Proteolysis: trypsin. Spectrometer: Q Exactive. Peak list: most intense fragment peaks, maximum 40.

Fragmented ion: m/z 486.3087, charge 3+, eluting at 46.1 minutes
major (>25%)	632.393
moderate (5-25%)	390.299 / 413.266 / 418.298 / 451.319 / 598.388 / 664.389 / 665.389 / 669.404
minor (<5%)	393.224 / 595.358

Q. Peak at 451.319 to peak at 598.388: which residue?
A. Measured gap 147.069 versus residue mass 147.068: a match to phenylalanine (F).

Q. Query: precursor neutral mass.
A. 1455.904 Da [(m/z − 1.00728) × 3].

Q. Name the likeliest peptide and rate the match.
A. [+304.2071]-IVDARFK[+304.2071] (prob. 0.95)

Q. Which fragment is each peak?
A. 451.319 y(1), 598.388 y(2), 413.266 y(4)^2+, 418.298 b(1), 632.393 b(3), 390.299 a(1)

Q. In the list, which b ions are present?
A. b1 and b3.

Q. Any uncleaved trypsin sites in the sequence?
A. 1, namely after R5.

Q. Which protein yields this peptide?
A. Iron-sulfur cluster assembly enzyme ISCU (ISCU, Q9H1K1), residues 85 to 91.

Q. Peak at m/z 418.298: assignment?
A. The peak at m/z 418.298 belongs to b(1), i.e. the first residue (I), charge 1+.